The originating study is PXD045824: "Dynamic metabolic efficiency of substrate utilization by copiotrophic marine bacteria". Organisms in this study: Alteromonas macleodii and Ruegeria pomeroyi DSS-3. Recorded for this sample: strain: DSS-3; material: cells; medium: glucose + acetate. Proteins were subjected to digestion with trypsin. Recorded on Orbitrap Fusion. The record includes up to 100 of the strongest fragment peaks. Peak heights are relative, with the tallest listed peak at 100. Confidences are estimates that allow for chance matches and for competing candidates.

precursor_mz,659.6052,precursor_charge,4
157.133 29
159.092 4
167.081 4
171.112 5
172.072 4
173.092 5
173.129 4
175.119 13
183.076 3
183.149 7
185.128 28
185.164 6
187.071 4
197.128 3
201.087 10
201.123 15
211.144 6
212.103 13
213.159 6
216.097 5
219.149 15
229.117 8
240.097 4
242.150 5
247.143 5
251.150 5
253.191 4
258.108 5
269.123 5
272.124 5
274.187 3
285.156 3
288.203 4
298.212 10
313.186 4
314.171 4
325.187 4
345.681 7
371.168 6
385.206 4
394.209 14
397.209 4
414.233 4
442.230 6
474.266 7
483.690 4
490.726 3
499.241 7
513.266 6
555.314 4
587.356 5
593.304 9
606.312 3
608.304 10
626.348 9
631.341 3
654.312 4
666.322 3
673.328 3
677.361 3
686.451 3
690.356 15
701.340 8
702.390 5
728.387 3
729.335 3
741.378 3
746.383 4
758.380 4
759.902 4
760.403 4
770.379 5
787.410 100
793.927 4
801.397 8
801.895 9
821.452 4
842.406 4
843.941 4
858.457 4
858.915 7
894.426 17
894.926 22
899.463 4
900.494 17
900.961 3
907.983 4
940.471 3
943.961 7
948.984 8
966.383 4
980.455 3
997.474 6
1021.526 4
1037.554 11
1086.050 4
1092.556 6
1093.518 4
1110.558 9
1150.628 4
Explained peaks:
y1 +R 175.119
y5 593.304
y6 +P 690.356
y6(2+) 345.681
y7 +P 787.410
y7(2+) 394.209
y8 +L 900.494
y9 +H 1037.554
y10 +L 1150.628
y17(2+) 948.984
b2 +AL 185.128
b3 +L 298.212
b7 626.348
y6-NH3 673.328
y7-NH3 770.379
y7-H2O(2+) 385.206
y17-NH3(2+) 940.471
a2 157.133
internal-GL 171.112
internal-NG 172.072
internal-AE-CO 173.092
internal-AE-H2O 183.076
internal-LP-CO 183.149
internal-AE 201.087
internal-LP 211.144
internal-PN 212.103
internal-EAG-H2O 240.097
internal-AGL 242.150
internal-LH 251.150
internal-EAG 258.108
internal-PNG 269.123
internal-AEA 272.124
internal-LAE 314.171
internal-LPN 325.187
Sequence: ALLAEAGLPNGFETTLHLPPPSYAR (confidence 0.99)
Mods: none | Calculated mass: 2634.3806 Da | Precursor error: +4.2 ppm | Backbone bonds with an ion: 11 of 24 | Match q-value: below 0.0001 | From protein: Peptide/opine/nickel uptake family ABC transporter, periplasmic substrate-binding protein (SPO0101, Q5LWP6) | Organism: Ruegeria pomeroyi | Neutral mass: 2634.392 Da | Residues the ladder does not order: A1-L2, A4-G7, P9-T15, P21-A24